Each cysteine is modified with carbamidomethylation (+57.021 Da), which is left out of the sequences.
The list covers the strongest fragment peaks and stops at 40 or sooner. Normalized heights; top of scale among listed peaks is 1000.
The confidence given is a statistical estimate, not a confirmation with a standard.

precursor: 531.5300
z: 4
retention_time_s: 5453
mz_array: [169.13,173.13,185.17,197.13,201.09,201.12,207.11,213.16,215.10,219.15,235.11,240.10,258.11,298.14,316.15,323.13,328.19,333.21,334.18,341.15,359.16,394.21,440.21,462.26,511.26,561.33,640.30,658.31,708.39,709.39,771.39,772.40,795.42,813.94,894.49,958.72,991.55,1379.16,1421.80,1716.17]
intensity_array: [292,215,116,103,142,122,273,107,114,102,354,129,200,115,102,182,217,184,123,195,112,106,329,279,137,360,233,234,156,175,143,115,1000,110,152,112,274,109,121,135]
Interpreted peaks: 333.21 = y(3) +SVK, 462.26 = y(4) +E, 561.33 = y(5) +V, 708.39 = y(6) +F, 795.42 = y(7) +S, 894.49 = y(8) +V, 991.55 = y(9) +P, 258.11 = b(2) +EQ, 359.16 = b(3) +T, 658.31 = b(6) +VAE, 771.39 = b(7) +L, 240.10 = b(2)-18, 341.15 = b(3)-18, 440.21 = b(4)-18, 640.30 = b(6)-18, 169.13 = int(PV-28), 173.13 = int(TV-28), 185.17 = int(LV-28), 197.13 = int(PV), 201.09 = int(AE), 201.12 = int(TV), 207.11 = int(SF-28), 213.16 = int(LV), 215.10 = int(VD), 235.11 = int(SF), 298.14 = int(VES-18), 316.15 = int(VES), 328.19 = int(LVD), 334.18 = int(VSF)
Proposed peptides: {"EQTVAELVDFPVSFVESVK": "99%"}
Modified residues: none
Chemical formula: C97H151N21O32
Calculated monoisotopic mass: 2122.0834 Da
Error: +3.5 ppm
Explained intensity: 82%
Bond coverage: 11 of 18
Precursor neutral mass: 2122.091 Da

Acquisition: The proteins were cleaved with trypsin. The fragmentation method was HCD.